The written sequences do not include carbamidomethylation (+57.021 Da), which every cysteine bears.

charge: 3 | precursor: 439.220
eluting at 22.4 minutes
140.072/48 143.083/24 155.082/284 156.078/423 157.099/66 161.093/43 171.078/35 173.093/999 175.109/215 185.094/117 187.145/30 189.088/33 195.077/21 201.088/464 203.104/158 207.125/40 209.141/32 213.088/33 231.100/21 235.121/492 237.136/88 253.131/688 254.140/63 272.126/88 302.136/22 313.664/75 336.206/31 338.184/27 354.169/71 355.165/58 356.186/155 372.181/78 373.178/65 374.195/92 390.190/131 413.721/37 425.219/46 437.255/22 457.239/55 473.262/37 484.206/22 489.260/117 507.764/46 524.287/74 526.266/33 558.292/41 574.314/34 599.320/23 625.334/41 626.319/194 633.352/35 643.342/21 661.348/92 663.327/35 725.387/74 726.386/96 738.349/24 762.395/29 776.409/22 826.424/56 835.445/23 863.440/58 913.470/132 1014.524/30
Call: AETTSTVHVHPH, high
Matched intensity: 75% | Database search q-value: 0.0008 | Precursor neutral mass: 1314.638 Da | Cleavage: one end was not made by the enzyme | Residues the ladder does not order: A1-E2
Annotated peaks:
156.08: y1
253.13: y2
390.19: y3
489.26: y4
626.32: y5
313.66: y5²⁺
725.39: y6
413.72: y7²⁺
913.47: y8
457.24: y8²⁺
1014.52: y9
507.76: y9²⁺
558.29: y10²⁺
201.09: b2
302.14: b3
235.12: y2-H2O
372.18: y3-H2O
173.09: a2
161.09: internal TS-CO
171.08: internal TS-H2O
175.11: internal TT-CO
185.09: internal TT-H2O
189.09: internal TS
203.10: internal TT
209.14: internal VH-CO
213.09: internal ET-H2O
231.10: internal ET
237.14: internal VH
336.21: internal VHV
338.18: internal TVH
374.20: internal HVH
425.22: internal STVH
437.26: internal TVHV
473.26: internal VHVH

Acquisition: Material from Bombyx mori was analysed. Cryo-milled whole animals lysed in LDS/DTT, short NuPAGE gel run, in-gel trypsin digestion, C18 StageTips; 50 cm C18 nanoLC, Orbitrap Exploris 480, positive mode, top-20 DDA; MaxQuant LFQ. Enzyme: trypsin. Spectra were acquired by HCD fragmentation; the instrument was Orbitrap Exploris 480.